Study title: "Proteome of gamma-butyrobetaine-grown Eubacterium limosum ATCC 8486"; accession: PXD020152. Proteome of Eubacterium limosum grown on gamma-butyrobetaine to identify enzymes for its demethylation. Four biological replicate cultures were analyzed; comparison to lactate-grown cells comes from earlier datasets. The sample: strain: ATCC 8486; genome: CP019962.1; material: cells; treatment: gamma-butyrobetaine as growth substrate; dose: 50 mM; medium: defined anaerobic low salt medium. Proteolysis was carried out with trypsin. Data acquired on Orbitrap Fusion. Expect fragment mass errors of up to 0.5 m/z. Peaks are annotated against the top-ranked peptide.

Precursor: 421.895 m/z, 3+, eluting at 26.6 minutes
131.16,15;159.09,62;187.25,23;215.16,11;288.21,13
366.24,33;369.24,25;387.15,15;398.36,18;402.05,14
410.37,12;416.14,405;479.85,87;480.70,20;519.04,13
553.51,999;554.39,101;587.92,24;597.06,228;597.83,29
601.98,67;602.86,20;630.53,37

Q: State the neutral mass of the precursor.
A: With 1.00728 as the proton mass, (m/z − 1.00728) × 3 = 1262.663 Da.

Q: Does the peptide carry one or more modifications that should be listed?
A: Nope.

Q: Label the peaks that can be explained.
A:
* 366.24 = y6(2+)
* 479.85 = y8(2+)
* 553.51 = y9(2+)
* 369.24 = y9(3+)
* 597.06 = y10(2+)
* 159.09 = b2
* 587.92 = y10-H2O(2+)

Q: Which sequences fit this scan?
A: ASFNLGEELRK 0.99